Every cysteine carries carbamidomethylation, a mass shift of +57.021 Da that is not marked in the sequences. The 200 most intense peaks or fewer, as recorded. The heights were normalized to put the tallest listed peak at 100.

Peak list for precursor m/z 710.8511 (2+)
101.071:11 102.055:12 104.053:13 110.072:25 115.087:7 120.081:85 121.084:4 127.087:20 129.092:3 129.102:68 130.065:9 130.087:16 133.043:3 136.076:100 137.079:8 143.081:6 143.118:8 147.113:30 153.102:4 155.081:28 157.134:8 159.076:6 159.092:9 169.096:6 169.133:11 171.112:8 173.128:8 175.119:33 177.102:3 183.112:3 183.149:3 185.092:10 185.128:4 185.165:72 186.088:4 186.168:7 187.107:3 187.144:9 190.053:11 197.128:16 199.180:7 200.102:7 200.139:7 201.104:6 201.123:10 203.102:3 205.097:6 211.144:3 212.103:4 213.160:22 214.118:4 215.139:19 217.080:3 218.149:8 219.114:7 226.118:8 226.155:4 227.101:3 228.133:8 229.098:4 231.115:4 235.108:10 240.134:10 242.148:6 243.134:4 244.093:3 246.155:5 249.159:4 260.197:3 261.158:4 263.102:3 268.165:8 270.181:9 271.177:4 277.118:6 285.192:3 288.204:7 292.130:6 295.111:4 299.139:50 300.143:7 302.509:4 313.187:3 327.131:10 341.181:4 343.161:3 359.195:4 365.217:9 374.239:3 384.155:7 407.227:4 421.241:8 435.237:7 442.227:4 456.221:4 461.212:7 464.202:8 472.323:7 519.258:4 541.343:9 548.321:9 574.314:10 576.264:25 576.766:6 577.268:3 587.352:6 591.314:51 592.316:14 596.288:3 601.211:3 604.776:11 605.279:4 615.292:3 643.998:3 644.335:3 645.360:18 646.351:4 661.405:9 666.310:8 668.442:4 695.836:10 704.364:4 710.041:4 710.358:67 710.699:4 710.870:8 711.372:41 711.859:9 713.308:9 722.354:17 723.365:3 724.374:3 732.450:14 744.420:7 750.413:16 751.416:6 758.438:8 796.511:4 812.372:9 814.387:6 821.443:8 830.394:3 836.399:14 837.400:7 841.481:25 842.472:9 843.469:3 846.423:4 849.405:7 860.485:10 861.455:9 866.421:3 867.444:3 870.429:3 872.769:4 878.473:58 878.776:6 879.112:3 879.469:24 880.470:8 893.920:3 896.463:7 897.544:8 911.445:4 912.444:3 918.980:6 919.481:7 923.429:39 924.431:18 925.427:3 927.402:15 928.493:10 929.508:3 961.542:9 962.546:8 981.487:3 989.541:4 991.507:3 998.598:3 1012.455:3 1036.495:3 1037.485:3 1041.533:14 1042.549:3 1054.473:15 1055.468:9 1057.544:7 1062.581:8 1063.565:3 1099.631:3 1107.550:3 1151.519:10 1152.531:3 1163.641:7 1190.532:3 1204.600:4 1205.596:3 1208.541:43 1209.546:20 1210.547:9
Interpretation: VIGPMSNMPEFAK (99%)
Formula: C63H101N15O18S2; Calculated mass: 1419.6890 Da; Explained intensity: 34%; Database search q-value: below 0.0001; Species: Nasonia vitripennis; Measured neutral mass: 1419.688 Da; Residues the ladder does not order: V1-I2, P9-E10
Labelled peaks:
immonium E	102.055
immonium M	104.053
immonium F	120.081
immonium F M+1	121.084
y1-18	129.102
y1-17	130.087
y1	147.113
a2	185.165
a2 M+1	186.168
y2-18	200.139
y2-17	201.123
b2	213.160
y2	218.149
int IGP	268.165
b3	270.181
y3	365.217
y10^2	576.264
y10^2 M+1	576.766
y10^2 M+2	577.268
y5	591.314
y5 M+1	592.316
y11^2	604.776
y11^2 M+1	605.279
y6	722.354
b8-18	812.372
b8	830.394
y7	836.399
y7 M+1	837.400
y8	923.429
y8 M+1	924.431
y8 M+2	925.427
y9	1054.473
y9 M+1	1055.468
y10	1151.519
y10 M+1	1152.531
y11-18	1190.532
y11	1208.541
y11 M+1	1209.546
y11 M+2	1210.547
Probably co-isolated: CKGYGFVDFESPVAAEGAVK, 3+, precursor 711.01. Ions: y4 374.239, y7 645.360, b6 713.308, y8 744.420, y9 841.481, b8 927.402

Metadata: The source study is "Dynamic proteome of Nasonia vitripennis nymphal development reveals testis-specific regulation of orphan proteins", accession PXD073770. Material from Nasonia vitripennis was analysed. Digestion: trypsin. Instrument of acquisition: Q Exactive HF.